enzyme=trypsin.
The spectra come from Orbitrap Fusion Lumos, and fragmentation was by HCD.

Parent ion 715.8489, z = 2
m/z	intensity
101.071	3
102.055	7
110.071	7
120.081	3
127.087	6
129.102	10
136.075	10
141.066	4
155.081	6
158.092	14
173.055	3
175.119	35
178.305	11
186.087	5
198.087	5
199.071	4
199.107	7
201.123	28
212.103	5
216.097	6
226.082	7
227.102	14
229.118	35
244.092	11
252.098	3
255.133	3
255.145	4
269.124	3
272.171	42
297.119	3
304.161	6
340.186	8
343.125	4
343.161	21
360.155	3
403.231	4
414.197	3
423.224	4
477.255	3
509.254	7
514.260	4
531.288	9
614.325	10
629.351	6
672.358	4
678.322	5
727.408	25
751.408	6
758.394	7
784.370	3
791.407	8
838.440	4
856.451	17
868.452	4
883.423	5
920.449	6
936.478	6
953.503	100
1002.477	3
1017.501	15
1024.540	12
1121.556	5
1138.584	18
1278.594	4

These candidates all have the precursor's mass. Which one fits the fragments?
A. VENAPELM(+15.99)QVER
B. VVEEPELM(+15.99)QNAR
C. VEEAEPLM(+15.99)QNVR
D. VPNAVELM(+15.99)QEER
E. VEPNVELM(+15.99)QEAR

Option: A; peptide: VENAPELM(+15.99)QVER. Tally of matched b and y ions: 12 for A, 1 for B, 2 for C, 2 for D and 2 for E.

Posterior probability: 0.99
Assigned peaks: imm. Q = 101.071; imm. E = 102.055; y1-NH3 = 158.092; y1 = 175.119; a2 = 201.123; b2 = 229.118; y2 = 304.161; PEL internal = 340.186; b3 = 343.161; y3 = 403.231; b4 = 414.197; y8-CH4SO++ = 477.255; y8++ = 509.254; y4-NH3 = 514.260; y4 = 531.288; y5-CH4SO = 614.325; y5 = 678.322; y6-CH4SO = 727.408; y6 = 791.407; y7-CH4SO = 856.451; y7 = 920.449; y8-CH4SO = 953.503; y8 = 1017.501; y9-CH4SO = 1024.540; y10-CH4SO = 1138.584